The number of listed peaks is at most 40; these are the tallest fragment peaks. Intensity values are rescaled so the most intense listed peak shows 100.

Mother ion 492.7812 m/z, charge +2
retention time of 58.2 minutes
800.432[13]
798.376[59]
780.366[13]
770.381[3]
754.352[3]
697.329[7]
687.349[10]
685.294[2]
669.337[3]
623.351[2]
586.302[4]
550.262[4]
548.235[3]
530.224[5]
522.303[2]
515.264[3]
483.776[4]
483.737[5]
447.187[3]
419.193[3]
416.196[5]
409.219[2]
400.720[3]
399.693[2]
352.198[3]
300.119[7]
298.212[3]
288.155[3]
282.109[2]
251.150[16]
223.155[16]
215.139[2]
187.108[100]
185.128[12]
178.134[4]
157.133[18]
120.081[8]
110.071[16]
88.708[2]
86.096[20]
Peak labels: 416.196 = y(3) +HM(+15.99)I, 515.264 = y(4) +V, 586.302 = y(5) +A, 687.349 = y(6) +T, 800.432 = y(7) +L, 400.720 = y(7)++, 185.128 = b(2) +AI, 298.212 = b(3) +L, 215.139 = y(2)-CH4SO, 352.198 = y(3)-CH4SO, 522.303 = y(5)-CH4SO, 623.351 = y(6)-CH4SO, 669.337 = y(6)-H2O, 157.133 = a(2), 483.776 = parent-H2O++, 409.219 = int. TAVH, 86.096 = imm(L/I), 110.071 = imm(H)
ID: AILTAVHM(+15.99)I - 0.99
Calculated mass: 983.5474 Da
Source protein: AP-1 complex subunit gamma-like 2 (AP1G2, O75843)
Location: 158-166
Taxon: Homo sapiens
Residues the ladder does not order: A1-I2, H7-I9

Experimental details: The sample under study is from Homo sapiens. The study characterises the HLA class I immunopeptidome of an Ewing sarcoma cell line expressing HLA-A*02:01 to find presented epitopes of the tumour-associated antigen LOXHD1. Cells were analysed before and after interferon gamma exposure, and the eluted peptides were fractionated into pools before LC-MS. Experimental condition: run type: fraction series; strain: SK-N-MC expressing HLA-A*02:01; material: cells; health: Ewing sarcoma; treatment: interferon gamma; dose: 100 IU/mL; time: 24 h; extract: HLA class I peptides (bb7.2 immunoprecipitation); fraction: 6. Data were acquired on peptides that had not been treated with a protease. Measured on Orbitrap Fusion (HCD).